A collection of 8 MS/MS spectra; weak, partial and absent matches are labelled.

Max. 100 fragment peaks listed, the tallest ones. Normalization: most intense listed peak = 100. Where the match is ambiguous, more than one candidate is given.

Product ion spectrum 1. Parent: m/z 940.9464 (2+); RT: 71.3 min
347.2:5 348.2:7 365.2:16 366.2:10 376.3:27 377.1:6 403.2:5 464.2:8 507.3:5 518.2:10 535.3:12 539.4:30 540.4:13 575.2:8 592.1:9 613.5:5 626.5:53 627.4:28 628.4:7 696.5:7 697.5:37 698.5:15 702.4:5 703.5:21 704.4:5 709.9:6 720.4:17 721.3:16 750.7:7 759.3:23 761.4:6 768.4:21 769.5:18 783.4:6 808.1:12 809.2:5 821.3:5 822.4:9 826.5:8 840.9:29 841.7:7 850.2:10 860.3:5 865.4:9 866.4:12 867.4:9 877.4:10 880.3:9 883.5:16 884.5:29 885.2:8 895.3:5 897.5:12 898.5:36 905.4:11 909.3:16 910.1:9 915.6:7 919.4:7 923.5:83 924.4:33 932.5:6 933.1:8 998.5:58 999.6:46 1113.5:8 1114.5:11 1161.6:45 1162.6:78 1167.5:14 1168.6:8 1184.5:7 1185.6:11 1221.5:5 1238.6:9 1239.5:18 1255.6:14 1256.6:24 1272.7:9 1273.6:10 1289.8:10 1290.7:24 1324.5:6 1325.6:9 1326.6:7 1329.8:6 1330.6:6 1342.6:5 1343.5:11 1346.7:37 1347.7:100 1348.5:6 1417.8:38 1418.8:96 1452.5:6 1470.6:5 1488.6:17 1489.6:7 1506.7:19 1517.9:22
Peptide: NSYVAGQYDDAASYK(+229.16) (99%)
Molecular formula: C80[13C]4H122N19[15N]O29; Order taken from the database: N1-Y3, Y8-D9
Ions assigned: 347.2: b3-H2O, 348.2: b3-NH3, 365.2: b3, 376.3: y1, 377.1: y1 iso1, 464.2: b4, 507.3: a5, 535.3: b5, 539.4: y2, 540.4: y2 iso1, 575.2: b6-NH3, 626.5: y3, 627.4: y3 iso1, 697.5: y4, 698.5: y4 iso1, 702.4: b7-H2O, 720.4: b7, 768.4: y5, 865.4: b8-H2O, 866.4: b8-NH3, 867.4: b8-NH3 iso1, 883.5: y6, 998.5: y7 or b9, 1113.5: b10, 1161.6: y8, 1167.5: b11-NH3, 1168.6: b11-NH3 iso1, 1184.5: b11, 1255.6: b12, 1289.8: y9, 1324.5: b13-H2O, 1325.6: b13-NH3, 1326.6: b13-NH3 iso1, 1342.6: b13, 1346.7: y10, 1417.8: y11, 1488.6: b14-NH3, 1489.6: b14-NH3 iso1

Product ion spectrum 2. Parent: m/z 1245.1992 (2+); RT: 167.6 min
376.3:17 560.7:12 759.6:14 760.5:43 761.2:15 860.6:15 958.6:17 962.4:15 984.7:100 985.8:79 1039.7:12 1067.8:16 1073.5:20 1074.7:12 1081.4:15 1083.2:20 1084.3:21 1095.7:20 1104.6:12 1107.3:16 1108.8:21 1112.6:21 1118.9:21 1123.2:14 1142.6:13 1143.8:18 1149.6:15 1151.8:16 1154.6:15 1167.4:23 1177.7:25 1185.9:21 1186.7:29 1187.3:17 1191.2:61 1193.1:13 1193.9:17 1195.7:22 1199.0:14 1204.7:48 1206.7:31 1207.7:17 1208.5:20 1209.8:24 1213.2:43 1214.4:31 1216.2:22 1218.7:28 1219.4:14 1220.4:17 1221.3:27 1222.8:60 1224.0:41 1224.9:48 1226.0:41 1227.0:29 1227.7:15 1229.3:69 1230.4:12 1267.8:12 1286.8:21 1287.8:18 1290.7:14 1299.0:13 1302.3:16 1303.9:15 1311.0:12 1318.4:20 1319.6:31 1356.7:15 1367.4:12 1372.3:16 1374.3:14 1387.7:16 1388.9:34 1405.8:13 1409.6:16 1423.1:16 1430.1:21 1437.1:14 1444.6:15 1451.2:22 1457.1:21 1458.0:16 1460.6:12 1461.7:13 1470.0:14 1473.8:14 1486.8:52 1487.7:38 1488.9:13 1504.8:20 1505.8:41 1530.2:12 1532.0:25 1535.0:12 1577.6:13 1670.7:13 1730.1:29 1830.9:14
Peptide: (+229.16)-TWGADVVN(+0.98)MTTVPEVVLAK(+229.16) (25%) / (+229.16)-TWGADVVNMTTVPEVVLAK(+229.16) picked at isotope +1 (15%)
Deamidation and a 13C precursor both add about 1 Da.
Ions assigned (best match): 376.3: y1, 760.5: b5, 958.6: b7, 984.7: y7, 985.8: y7 iso1, 1186.7: b9-H2O, 1204.7: b9, 1505.8: b12, 1532.0: y12, 1730.1: y14, 1830.9: b15

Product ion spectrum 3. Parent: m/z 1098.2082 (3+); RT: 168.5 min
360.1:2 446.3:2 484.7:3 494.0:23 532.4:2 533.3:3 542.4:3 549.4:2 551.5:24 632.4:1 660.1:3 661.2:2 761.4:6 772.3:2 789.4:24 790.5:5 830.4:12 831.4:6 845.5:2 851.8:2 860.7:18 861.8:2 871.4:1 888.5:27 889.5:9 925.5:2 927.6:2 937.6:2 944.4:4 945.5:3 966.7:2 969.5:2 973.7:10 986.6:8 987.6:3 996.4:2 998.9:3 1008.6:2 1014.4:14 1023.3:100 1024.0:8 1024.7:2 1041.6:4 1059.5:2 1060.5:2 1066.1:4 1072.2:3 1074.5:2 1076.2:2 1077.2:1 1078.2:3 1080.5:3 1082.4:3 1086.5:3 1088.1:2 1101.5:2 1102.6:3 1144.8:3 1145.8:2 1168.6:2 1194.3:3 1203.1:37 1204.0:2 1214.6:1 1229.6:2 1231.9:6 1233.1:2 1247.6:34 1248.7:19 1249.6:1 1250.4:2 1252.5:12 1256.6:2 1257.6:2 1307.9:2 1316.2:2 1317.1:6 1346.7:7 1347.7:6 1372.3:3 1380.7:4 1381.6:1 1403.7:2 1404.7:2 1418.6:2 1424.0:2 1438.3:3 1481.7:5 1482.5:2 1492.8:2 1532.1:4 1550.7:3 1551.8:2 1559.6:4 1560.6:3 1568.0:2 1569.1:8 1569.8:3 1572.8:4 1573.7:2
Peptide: no confident match

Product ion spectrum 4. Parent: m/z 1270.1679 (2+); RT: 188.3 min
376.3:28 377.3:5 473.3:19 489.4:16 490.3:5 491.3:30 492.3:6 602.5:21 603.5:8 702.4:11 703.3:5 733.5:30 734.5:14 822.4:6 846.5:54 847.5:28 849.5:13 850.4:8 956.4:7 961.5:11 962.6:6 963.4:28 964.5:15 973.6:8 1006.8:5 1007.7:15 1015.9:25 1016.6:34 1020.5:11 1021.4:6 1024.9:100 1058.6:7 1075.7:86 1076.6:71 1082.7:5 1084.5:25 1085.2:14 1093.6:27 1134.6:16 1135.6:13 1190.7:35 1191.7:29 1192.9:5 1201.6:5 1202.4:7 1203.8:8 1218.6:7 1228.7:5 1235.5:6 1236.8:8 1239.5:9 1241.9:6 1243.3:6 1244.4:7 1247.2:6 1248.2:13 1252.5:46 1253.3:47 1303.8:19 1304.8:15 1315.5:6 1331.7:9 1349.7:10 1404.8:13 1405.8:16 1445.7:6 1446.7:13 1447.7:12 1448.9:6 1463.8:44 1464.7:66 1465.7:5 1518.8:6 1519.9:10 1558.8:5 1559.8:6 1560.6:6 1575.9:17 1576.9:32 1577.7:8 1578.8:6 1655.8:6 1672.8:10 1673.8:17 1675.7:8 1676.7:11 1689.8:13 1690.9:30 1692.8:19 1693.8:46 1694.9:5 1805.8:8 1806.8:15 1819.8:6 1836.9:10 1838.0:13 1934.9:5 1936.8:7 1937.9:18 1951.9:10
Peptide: (+229.16)-QMVDMLVESSN(+0.98)NVEMILK(+229.16) (85%) / (+229.16)-QMVDMLEVSSN(+0.98)NVEMILK(+229.16) (10%)
These differ by one swap of neighbours.
Molecular formula: C103[13C]8H189N23[15N]2O35S3; Order taken from the database: Q1-V3, M5-S10, V13-E14
Ions assigned (best match): 376.3: y1, 377.3: y1 iso1, 489.4: y2 or b2, 602.5: y3, 603.5: y3 iso1, 733.5: y4, 734.5: y4 iso1, 961.5: y6, 962.6: y6 iso1, 1058.6: y7-NH3, 1075.7: y7, 1076.6: y7 iso1, 1190.7: y8, 1191.7: y8 iso1, 1331.7: b10-H2O, 1349.7: b10, 1446.7: b11-H2O, 1464.7: b11, 1465.7: b11 iso1, 1575.9: y12-NH3, 1578.8: b12, 1806.8: b14, 1836.9: y14, 1838.0: y14 iso1, 1934.9: y15-NH3, 1937.9: b15, 1951.9: y15

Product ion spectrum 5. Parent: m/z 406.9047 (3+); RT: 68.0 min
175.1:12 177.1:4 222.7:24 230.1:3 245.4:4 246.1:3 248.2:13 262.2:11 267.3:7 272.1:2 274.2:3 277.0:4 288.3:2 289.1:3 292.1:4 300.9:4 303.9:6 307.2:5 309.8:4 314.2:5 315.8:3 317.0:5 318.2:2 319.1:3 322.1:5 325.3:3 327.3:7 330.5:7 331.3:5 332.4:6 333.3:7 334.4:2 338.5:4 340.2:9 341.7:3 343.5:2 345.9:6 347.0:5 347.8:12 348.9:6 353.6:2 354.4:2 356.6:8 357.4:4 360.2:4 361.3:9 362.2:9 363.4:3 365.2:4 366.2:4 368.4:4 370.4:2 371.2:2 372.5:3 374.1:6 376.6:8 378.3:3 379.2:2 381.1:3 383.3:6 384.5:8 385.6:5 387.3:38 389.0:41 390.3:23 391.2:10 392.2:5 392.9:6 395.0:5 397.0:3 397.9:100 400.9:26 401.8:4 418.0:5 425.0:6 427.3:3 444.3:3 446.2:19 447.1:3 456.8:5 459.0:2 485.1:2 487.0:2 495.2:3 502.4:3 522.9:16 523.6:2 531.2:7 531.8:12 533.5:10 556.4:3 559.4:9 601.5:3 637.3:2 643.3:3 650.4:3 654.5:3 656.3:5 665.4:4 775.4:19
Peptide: (+229.16)-TLELDRSR (60%) / (+229.16)-SEISELRR (15%)
The fragments do not clearly separate these candidates.
Ions assigned (best match): 175.1: y1, 222.7: b2 2+, 262.2: y2, 444.3: b2, 522.9: b7 2+, 533.5: y4, 775.4: y6

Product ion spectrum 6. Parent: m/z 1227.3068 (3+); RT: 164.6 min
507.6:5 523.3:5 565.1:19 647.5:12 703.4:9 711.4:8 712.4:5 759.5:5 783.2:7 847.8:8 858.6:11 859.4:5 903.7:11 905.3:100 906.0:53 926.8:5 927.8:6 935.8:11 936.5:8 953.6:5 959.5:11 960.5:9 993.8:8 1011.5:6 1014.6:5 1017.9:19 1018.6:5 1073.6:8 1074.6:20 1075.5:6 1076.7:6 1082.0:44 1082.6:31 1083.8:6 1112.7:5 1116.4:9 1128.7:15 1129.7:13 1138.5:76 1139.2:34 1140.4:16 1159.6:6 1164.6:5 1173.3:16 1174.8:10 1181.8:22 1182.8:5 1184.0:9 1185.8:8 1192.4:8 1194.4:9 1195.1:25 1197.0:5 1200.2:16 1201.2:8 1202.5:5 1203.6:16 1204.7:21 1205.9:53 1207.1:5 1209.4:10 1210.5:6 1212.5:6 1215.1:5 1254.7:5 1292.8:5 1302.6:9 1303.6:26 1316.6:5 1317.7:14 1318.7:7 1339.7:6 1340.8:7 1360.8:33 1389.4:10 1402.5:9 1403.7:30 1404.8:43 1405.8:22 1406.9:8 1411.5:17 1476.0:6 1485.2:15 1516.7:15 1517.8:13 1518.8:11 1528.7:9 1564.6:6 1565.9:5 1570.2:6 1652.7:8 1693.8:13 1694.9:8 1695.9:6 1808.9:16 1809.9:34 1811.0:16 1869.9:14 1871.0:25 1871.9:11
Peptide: (+229.16)-K(+229.16)LELADYLC(+57.02)EDPQQLSLEDTFSTM(+15.99)K(+229.16) picked at isotope +2 (80%) / (+229.16)-K(+229.16)LELADYLC(+57.02)EDPQ(+0.98)QLSLEDTFSTM(+15.99)K(+229.16) picked at isotope +1 (10%) / (+229.16)-K(+229.16)LELADYLC(+57.02)EDPQQ(+0.98)LSLEDTFSTM(+15.99)K(+229.16) picked at isotope +1 (10%)
Deamidation and a 13C precursor both add about 1 Da.
Ions assigned (best match): 507.6: b5 2+, 523.3: y2, 565.1: b6 2+, 711.4: y4, 712.4: y4 iso1, 783.2: b9 2+, 847.8: b10 2+, 858.6: y5, 859.4: y5 iso1, 905.3: b11 2+, 935.8: y14 2+, 953.6: b12 2+, 959.5: y6, 1017.9: b13 2+, 1074.6: y7, 1075.5: y7 iso1, 1082.0: b14 2+, 1128.7: b6, 1129.7: b6 iso1, 1138.5: b15 2+, 1181.8: b16 2+, 1194.4: y18 2+, 1203.6: y8, 1302.6: b18 2+, 1316.6: y9, 1403.7: y10, 1404.8: b8, 1405.8: b8 iso1, 1516.7: y11, 1517.8: y11 iso1, 1693.8: b10, 1694.9: b10 iso1, 1808.9: b11, 1869.9: y14

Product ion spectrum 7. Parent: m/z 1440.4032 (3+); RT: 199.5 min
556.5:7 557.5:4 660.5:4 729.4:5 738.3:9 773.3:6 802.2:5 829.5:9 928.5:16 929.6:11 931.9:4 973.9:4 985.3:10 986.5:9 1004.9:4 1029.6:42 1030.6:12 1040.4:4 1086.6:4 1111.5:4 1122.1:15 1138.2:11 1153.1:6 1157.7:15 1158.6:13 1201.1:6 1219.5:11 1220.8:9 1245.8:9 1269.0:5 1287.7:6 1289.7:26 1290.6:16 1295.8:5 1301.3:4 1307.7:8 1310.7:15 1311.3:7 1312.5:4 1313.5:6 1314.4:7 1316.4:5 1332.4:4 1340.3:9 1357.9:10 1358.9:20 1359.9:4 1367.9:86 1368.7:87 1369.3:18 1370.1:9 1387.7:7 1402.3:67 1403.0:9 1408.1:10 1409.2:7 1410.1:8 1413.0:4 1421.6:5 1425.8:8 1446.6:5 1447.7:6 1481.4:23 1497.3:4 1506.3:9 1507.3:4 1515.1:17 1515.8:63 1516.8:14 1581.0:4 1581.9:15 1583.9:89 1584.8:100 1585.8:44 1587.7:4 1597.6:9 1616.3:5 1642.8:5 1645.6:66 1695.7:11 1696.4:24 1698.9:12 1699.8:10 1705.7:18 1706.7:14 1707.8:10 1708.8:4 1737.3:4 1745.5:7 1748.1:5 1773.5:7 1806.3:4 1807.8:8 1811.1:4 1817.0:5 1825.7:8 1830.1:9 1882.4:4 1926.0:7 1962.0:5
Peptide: (+229.16)-APASLC(+57.02)VTPYPEPSEC(+57.02)SWK(+229.16)DPEAEAALELALSITR picked at isotope +2 (90%)
Molecular formula: C185[13C]8H304N44[15N]2O61S2; Order taken from the database: A1-P2, A3-S4, L5-C6, P9-Y10, P11-E12, P13-K19, P21-E22, A23-E24, A26-L29, A30-R35
Ions assigned: 556.5: b4, 660.5: y6, 829.5: b6, 928.5: b7, 929.6: b7 iso1, 1029.6: b8, 1030.6: b8 iso1, 1086.6: y10, 1157.7: y11, 1158.6: y11 iso1, 1289.7: b10, 1290.6: b10 iso1, 1307.7: y33 3+, 1357.9: y13, 1367.9: b20 2+, 1368.7: b11-H2O, 1515.1: y25 2+, 1515.8: b12, 1516.8: b12 iso1, 1583.9: y15, 1584.8: a13, 1616.3: b25 2+, 1642.8: b26-H2O 2+, 1695.7: y28 2+, 1698.9: y16

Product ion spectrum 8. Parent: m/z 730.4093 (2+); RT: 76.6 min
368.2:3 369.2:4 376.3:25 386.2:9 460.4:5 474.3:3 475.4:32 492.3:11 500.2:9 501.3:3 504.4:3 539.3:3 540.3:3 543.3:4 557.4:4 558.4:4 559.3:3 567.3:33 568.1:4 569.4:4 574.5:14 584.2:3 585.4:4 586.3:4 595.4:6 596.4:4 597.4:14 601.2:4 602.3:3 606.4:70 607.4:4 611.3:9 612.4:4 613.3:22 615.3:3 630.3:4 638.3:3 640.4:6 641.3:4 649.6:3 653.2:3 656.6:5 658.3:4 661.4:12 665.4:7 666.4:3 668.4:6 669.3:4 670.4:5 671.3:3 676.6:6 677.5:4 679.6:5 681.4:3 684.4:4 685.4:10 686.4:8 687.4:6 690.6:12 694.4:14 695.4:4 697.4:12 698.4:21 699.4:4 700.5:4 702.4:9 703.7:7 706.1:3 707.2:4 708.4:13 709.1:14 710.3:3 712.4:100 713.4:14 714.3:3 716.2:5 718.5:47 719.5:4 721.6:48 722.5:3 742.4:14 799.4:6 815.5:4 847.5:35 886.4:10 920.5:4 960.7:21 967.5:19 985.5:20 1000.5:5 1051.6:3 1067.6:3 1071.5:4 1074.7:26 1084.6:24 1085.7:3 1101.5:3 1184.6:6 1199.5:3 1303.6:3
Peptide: TFHNLEGSVVK(+229.16) (99%)
Molecular formula: C63[13C]4H107N16[15N]O19; Order taken from the database: T1-F2
Ions assigned: 368.2: b3-H2O, 376.3: y1, 386.2: b3, 475.4: y2, 500.2: b4, 501.3: b4 iso1, 557.4: y3-NH3, 574.5: y3, 585.4: a5, 595.4: b5-H2O, 597.4: y9-H2O 2+, 606.4: y9 2+, 613.3: b5, 661.4: y4, 700.5: y5-H2O, 718.5: y5, 719.5: y5 iso1, 721.6: parent-H2O 2+, 742.4: b6, 799.4: b7, 847.5: y6, 886.4: b8, 960.7: y7, 967.5: b9-H2O, 985.5: b9, 1067.6: b10-NH3, 1074.7: y8, 1084.6: b10, 1085.7: b10 iso1

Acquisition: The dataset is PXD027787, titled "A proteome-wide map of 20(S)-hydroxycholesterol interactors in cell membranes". Species sampled: Mus musculus. Recorded for this sample: strain: NIH3T3; material: cell lysate; extract: biotinylated 20(S)-hydroxycholesterol probe pulldown; method: TMT6plex labelling, real-time search. Enzyme used for proteolysis: trypsin. Dissociation method: CID. The fragment scans are low resolution (about ±0.5 m/z).